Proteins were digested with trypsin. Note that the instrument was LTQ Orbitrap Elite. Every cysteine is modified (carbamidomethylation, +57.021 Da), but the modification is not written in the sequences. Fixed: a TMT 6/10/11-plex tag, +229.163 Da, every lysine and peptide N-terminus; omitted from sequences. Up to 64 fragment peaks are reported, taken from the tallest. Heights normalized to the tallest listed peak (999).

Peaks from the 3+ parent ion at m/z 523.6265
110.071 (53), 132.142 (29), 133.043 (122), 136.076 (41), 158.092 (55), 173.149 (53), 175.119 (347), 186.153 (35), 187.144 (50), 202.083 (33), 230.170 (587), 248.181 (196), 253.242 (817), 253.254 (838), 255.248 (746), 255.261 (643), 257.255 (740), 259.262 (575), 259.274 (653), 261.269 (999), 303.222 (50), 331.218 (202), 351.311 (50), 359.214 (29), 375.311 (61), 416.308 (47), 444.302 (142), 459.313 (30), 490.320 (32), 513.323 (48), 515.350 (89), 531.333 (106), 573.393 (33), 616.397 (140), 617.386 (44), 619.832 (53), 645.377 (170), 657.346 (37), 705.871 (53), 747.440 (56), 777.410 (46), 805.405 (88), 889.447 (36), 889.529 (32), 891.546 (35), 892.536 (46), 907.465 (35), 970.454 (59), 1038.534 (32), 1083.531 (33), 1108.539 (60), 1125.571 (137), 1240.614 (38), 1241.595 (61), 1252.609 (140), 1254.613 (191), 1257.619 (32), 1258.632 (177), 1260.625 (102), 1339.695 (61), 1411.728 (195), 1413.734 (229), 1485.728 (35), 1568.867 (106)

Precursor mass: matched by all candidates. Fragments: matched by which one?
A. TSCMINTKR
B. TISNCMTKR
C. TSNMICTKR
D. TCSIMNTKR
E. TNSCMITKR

B. b and y ions with a match: 3 for A, 9 for B, 3 for C, 3 for D and 3 for E.

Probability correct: 90%
Assigned peaks:
133.043 → imm C(cam)
158.092 → y1-NH3
175.119 → y1
230.170 → whole tag
303.222 → a1
331.218 → b1
416.308 → a2
444.302 → b2
513.323 → b3-H2O
515.350 → y2-NH3
531.333 → b3
616.397 → y3-NH3
617.386 → a4
619.832 → y8^2
645.377 → b4
747.440 → y4-NH3
777.410 → a5
805.405 → b5
907.465 → y5-NH3
1038.534 → y6
1108.539 → y7-NH3
1125.571 → y7
1568.867 → parent